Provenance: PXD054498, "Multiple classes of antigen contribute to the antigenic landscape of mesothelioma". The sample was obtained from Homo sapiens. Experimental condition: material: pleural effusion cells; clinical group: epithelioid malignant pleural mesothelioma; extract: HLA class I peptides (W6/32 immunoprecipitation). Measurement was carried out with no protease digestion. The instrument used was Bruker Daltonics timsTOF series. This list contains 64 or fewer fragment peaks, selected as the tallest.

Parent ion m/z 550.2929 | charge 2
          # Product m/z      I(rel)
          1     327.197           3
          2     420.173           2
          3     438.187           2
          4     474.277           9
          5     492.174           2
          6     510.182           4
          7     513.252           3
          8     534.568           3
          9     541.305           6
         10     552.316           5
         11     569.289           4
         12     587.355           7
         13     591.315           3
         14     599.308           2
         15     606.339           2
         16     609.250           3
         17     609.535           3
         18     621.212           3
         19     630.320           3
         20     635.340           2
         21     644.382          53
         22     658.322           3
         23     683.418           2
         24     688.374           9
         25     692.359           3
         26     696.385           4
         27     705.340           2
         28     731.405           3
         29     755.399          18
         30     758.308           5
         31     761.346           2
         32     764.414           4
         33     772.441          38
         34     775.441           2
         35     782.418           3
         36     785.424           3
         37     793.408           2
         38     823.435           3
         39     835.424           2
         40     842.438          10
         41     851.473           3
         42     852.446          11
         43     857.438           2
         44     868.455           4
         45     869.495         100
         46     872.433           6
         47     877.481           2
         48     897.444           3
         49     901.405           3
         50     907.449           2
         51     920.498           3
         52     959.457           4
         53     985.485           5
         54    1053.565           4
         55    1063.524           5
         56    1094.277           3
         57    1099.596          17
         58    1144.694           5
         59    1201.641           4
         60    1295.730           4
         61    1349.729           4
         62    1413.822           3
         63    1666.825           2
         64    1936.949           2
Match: ETPQGLRIW
Confidence: 99%
Runners-up: none close
Chemical formula: C50H78N14O14; Theoretical neutral mass: 1098.5822 Da; Cleavages seen: 6 of 8
Peak assignments:
| m/z | ion |
|---|---|
| 438.187 | b4-H2O |
| 474.277 | y3 |
| 552.316 | int. PQGLR |
| 587.355 | y4 |
| 644.382 | y5 |
| 755.399 | y6-NH3 |
| 764.414 | b7-H2O |
| 772.441 | y6 |
| 782.418 | b7 |
| 869.495 | y7 |
| 877.481 | b8-H2O |